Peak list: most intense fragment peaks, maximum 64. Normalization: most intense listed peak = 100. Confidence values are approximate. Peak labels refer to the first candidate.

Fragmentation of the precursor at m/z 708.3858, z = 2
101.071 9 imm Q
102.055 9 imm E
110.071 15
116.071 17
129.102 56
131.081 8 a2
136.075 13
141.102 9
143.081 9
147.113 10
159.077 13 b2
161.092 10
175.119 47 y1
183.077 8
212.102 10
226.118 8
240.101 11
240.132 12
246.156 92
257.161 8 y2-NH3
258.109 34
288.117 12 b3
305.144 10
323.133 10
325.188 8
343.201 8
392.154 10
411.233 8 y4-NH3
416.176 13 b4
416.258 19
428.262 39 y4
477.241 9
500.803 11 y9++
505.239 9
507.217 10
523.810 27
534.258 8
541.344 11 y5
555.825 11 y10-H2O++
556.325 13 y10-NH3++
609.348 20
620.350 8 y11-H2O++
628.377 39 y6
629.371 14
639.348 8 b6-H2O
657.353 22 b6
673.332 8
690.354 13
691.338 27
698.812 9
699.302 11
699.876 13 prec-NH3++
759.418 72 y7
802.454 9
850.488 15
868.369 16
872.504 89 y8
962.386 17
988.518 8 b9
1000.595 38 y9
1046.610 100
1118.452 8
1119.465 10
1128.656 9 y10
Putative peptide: SAEQKLMSIPGVR - 0.99
Mods: none; Monoisotopic mass: 1414.7602 Da; Error: -2.2 ppm; Intensity explained: 42%; Bonds covered: 9 of 12; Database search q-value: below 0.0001; Protein match: Transporter, hydrophobe/amphiphile efflux-1 (HAE1) family (Amuc_2030, B2UP69); Species: Akkermansia muciniphila; Neutral mass: 1414.757 Da; Residues whose order the peaks leave open: S1-A2, P10-V12
Further peaks fit a co-eluting peptide: EAGIPVLQPHSLR [z=2] - b3 258.109, y5 609.348, y7 850.488, y9 1046.610

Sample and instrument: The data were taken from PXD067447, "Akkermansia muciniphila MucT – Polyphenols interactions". The sample under study is from Akkermansia muciniphila ATCC BAA-835. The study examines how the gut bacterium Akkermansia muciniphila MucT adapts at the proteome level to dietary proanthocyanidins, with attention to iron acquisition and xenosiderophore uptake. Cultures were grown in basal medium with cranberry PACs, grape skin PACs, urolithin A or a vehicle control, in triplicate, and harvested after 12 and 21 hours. The sample: strain: MucT (ATCC BAA-835); material: cells; medium: basal medium; treatment: vehicle control; time: 21 h. Proteins were cut into peptides with trypsin. Measured on Orbitrap Exploris 480 (HCD).